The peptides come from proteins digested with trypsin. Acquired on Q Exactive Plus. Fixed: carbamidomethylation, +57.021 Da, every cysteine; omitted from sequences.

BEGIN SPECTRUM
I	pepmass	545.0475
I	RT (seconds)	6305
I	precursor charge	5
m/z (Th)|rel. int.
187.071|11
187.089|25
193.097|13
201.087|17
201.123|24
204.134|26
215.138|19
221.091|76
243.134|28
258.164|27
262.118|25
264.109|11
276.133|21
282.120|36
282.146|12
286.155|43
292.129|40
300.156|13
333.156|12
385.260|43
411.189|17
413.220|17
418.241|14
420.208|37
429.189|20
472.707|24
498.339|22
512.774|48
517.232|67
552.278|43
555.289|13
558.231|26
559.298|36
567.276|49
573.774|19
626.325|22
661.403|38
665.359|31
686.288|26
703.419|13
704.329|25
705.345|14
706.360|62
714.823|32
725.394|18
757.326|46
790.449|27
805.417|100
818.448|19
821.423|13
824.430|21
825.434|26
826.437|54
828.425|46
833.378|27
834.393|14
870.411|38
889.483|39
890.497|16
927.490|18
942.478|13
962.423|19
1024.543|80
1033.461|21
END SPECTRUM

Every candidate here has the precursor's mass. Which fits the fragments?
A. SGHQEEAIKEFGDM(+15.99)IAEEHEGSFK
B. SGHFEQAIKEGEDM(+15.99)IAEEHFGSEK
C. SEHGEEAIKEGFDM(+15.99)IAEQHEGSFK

SGHFEQAIKEGEDM(+15.99)IAEEHFGSEK, option B.

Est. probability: 99%
Peak labels: [(264.11, "b3-18"), (282.12, "b3"), (292.13, "int. FGS"), (420.21, "y4"), (429.19, "b4"), (472.71, "y8-18^2+"), (517.23, "y9^2+"), (558.23, "b5"), (567.28, "y5"), (573.77, "y10^2+"), (686.29, "b6"), (704.33, "y6"), (714.82, "b13^2+"), (757.33, "b7"), (833.38, "y7"), (870.41, "b8"), (962.42, "y8"), (1033.46, "y9")]